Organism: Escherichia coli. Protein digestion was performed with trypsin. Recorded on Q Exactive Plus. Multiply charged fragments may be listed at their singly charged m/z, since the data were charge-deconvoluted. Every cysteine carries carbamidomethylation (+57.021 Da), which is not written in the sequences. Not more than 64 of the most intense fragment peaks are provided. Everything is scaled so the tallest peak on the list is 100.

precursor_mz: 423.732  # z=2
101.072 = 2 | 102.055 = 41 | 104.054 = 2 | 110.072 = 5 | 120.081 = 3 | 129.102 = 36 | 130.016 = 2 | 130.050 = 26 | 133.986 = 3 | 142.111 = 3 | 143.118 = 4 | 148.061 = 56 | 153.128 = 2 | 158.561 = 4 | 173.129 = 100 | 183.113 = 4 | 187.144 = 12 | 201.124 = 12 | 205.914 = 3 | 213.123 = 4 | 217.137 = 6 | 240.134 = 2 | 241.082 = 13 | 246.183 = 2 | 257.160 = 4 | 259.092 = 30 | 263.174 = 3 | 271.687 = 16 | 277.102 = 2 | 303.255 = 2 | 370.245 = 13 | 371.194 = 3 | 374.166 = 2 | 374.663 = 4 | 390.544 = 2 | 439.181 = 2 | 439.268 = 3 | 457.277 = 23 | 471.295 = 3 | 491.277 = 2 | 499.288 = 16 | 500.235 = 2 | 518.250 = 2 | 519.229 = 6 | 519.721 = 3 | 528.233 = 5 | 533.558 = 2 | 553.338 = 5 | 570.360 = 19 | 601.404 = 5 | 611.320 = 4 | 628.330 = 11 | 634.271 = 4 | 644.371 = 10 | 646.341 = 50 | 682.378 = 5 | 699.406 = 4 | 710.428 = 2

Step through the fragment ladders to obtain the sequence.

The precursor has m/z 423.732 and charge 2+, which gives a neutral mass of 845.449 Da.

In the y series, reading runs from the C-terminus and begins at water plus a proton (19.018):
y1 148.061: +129.043 = E
y2 277.102: +129.041 = E
y4 518.250: +241.148 = a gap that fits L/I + Q (order open)
y5 646.341: +128.091 = K
Remaining mass between the last y ion and MH+: 200.12 = a gap that fits L/I + S, or T + V (order open)

b ladder from the N-terminus, baseline proton = 1.007:
b2 201.124: +200.117 = a gap that fits L/I + S, or T + V (order open)
b4 457.277: +256.153 = a gap that fits K + Q (order open)
b5 570.360: +113.083 = L/I
b6 699.406: +129.046 = E
Going from the last b ion to the whole peptide (MH+ minus water): 129.04 = E

b 457.277 plus y 518.250 differs from the neutral mass plus two protons by 128.06 = Q

These steps get as far as <200.117>KQLEE, leaving the gaps open. Read L as L or I.

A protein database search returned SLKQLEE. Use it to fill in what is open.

200.117 Da is SL, whose residues add up to 200.116.
Total: 845.449 Da calculated, 845.449 Da from the precursor.

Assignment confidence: probable
Annotated peaks:
a2: 173.129
y1: 148.061
y5: 646.341
imm. E: 102.055
y2-H2O: 259.092
y1-H2O: 130.050
b4: 457.277
b5: 570.360
internal-KQLE: 499.288
internal-LKQ: 370.245
b2: 201.124
y5-H2O: 628.330
b6-NH3: 682.378
b5-NH3: 553.338
internal-KQ: 257.160
b6: 699.406
b2-H2O: 183.113
internal-QLE: 371.194
b4-H2O: 439.268
imm. Q: 101.072
y4-H2O: 500.235
y2: 277.102
y4: 518.250